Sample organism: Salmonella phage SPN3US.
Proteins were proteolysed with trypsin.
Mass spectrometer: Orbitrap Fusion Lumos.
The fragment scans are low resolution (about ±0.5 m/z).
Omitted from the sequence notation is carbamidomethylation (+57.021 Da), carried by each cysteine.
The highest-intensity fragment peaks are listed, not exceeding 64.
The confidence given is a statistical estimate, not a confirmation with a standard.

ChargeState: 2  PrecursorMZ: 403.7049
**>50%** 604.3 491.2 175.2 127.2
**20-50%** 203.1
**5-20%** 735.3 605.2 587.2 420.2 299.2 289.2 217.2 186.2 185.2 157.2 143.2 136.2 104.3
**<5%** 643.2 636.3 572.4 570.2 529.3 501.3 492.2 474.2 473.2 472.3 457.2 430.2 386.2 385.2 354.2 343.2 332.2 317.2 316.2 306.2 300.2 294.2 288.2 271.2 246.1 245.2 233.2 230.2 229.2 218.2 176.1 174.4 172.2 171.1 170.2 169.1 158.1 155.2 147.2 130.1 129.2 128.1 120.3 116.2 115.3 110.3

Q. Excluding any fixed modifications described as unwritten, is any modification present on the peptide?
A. No, there is none to report.

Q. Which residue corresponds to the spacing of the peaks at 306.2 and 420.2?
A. The separation is 114.0, consistent with asparagine (N) at residue mass 114.0.

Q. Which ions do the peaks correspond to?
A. 175.2 is y1 +R, 306.2 is y2 +M, 420.2 is y3 +N, 491.2 is y4 +A, 246.1 is y4^2, 604.3 is y5 +L, 735.3 is y6 +M, 203.1 is b2 +AM, 316.2 is b3 +L, 501.3 is b5 +AN, 289.2 is y2-NH3, 474.2 is y4-NH3, 492.2 is y4 isotope, 605.2 is y5 isotope

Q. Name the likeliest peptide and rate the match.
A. AMLANMR
Certainty: 0.99